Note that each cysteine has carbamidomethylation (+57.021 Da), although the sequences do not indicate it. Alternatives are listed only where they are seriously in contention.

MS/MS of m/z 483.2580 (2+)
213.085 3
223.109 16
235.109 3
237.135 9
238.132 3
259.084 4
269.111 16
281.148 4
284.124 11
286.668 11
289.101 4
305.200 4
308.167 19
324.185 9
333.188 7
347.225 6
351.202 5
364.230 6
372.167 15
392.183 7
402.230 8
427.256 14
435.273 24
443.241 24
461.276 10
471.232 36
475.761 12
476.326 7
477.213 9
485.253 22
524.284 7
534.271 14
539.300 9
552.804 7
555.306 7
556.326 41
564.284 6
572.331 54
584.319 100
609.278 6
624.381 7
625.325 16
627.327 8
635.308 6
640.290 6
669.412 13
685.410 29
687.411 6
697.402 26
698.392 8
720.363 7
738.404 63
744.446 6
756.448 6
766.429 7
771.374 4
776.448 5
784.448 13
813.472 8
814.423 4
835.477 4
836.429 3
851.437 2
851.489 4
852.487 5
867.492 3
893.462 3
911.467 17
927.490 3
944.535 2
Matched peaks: 269.111 is y2 +SY, 237.135 is b2 +VH, 308.167 is b3 +A, 471.232 is b4 +Y, 584.319 is b5 +I, 697.402 is b6 +I, 784.448 is b7 +S, 766.429 is b7-H2O, 443.241 is a4, 556.326 is a5, 669.412 is a6, 372.167 is internal-HAY, 461.276 is internal-AYII, 485.253 is internal-HAYI
Peptide call: VHAYIISY 0.98
Molecular formula: C47H68N10O12
Theoretical neutral mass: 964.5018 Da
Precursor error: -0.4 ppm
Neutral mass: 964.501 Da

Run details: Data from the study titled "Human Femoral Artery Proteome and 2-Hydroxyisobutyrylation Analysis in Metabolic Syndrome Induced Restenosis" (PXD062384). Origin (species): Homo sapiens. The digesting enzyme was trypsin. The peptides were measured on timsTOF Pro. Peaks come from MaxQuant's processed lists, in which most multiply charged fragments are given as 1+.